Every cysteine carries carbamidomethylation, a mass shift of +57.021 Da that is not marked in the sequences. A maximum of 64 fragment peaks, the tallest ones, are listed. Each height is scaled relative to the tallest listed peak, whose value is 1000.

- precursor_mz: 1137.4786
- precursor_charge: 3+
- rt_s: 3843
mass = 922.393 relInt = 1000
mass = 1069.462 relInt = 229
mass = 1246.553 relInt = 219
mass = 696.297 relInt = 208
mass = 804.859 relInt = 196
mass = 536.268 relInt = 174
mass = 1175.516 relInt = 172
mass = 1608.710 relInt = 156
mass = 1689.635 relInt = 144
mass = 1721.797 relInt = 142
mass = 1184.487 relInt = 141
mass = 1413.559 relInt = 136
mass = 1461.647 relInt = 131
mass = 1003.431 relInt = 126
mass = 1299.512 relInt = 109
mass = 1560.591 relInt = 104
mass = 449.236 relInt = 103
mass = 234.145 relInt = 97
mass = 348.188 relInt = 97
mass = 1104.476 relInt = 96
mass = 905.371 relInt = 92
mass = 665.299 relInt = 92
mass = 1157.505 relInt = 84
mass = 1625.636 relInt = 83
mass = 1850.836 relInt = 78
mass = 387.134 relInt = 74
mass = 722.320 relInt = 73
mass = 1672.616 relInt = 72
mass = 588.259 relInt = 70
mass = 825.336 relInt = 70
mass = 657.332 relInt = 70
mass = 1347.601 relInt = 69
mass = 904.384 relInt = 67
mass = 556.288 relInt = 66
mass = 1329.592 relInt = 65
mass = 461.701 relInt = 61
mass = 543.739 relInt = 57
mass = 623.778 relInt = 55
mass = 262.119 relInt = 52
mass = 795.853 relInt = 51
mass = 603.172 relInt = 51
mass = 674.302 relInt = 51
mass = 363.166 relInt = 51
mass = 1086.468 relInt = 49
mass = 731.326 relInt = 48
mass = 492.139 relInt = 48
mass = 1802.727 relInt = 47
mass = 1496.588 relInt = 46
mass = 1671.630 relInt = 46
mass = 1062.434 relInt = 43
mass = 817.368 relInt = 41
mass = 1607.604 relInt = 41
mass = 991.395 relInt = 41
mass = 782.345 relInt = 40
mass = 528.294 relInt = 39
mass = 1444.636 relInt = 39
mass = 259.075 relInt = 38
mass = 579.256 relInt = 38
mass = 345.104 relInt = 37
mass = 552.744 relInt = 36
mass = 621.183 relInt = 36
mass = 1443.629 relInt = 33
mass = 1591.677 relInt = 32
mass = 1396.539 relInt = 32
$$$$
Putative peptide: IAAYHTCGETAATNFIEM(+15.99)NDDFPECSTNSK
Match probability: 0.99
Mass error: -1.0 ppm
Share of listed intensity explained: 95%
Backbone bonds with an ion: 23 of 29
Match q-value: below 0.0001
From protein: Uncharacterized protein (EHI_178470, C4LUR3)
Position in protein: 89-118
Matched peaks: {"y2": 234.145, "int NF": 262.119, "int NDD": 345.104, "y3": 348.188, "int TNF": 363.166, "int PEC": 387.134, "y4": 449.236, "y8^2+": 461.701, "int M(+15.99)NDD": 492.139, "a5": 528.294, "y5": 536.268, "b10-18^2+": 543.739, "b10^2+": 552.744, "b5": 556.288, "b11-18^2+": 579.256, "b11^2+": 588.259, "b12^2+": 623.778, "b6": 657.332, "b13-18^2+": 665.299, "b13^2+": 674.302, "y6": 696.297, "b14-18^2+": 722.320, "b14^2+": 731.326, "b15-18^2+": 795.853, "b15^2+": 804.859, "b7": 817.368, "y7": 825.336, "y8-18": 904.384, "y8-17": 905.371, "y8": 922.393, "b9": 1003.431, "y9": 1069.462, "b10-18": 1086.468, "b10": 1104.476, "b11-18": 1157.505, "b11": 1175.516, "y10": 1184.487, "b12": 1246.553, "y11": 1299.512, "b13-18": 1329.592, "b13": 1347.601, "y12-17": 1396.539, "y12": 1413.559, "b14-18": 1443.629, "b14-18 iso1": 1444.636, "b14": 1461.647, "y13-64": 1496.588, "y13": 1560.591, "b15-17": 1591.677, "b15": 1608.710, "y14-64": 1625.636, "y14-18": 1671.630, "y14-17": 1672.616, "y14": 1689.635, "b16": 1721.797, "y15": 1802.727, "b17": 1850.836}

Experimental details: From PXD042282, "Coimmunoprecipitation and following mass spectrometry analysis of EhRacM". Taxonomy: Entamoeba histolytica HM-1:IMSS. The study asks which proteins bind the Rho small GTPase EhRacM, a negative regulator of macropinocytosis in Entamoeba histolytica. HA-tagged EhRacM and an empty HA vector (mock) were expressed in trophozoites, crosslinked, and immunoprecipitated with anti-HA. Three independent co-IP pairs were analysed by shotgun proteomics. The sample: strain: HM-1:IMSS; material: trophozoites; genotype: empty vector (pEhEx-HA mock); treatment: DSP crosslinking; medium: BIS medium; extract: anti-HA co-immunoprecipitation eluate. Digestion protease: trypsin. Source instrument: Orbitrap Fusion Lumos.